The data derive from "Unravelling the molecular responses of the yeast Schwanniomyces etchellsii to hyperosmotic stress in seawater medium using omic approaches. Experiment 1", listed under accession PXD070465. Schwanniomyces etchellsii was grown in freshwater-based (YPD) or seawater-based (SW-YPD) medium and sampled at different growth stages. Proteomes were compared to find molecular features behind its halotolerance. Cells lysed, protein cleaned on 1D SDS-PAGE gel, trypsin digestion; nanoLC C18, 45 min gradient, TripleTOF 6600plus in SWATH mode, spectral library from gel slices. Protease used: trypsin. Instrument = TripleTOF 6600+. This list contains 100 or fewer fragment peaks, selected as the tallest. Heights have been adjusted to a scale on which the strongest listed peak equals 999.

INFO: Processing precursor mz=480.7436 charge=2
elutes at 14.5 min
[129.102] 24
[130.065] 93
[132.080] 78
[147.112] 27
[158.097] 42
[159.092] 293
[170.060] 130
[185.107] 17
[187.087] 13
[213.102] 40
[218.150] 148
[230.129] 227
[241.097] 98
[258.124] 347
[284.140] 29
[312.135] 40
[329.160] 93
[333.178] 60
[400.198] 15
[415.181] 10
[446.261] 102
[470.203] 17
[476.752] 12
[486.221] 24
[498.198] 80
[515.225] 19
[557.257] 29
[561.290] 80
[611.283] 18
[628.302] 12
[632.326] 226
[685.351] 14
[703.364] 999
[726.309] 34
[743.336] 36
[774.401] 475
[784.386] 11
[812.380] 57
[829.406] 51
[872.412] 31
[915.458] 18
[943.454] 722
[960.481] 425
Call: WAAADIDAK [99%]
Modified residues: none | Formula: C43H65N11O14 | Precursor mass error: +1.5 ppm | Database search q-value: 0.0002 | Order not fixed by the main ion series: none
Interpreted peaks: y1+ (147.11), y2+ (218.15), y3+ (333.18), y4+ (446.26), y5+ (561.29), y6+ (632.33), y7+ (703.36), y8+ (774.40), b2+ (258.12), b3+ (329.16), b4+ (400.20), b5+ (515.23), b6+ (628.30), b7+ (743.34), y1-H2O+ (129.10), y7-H2O+ (685.35), a2+ (230.13), precursor+ (960.48), internal ADID (415.18), immonium W (159.09)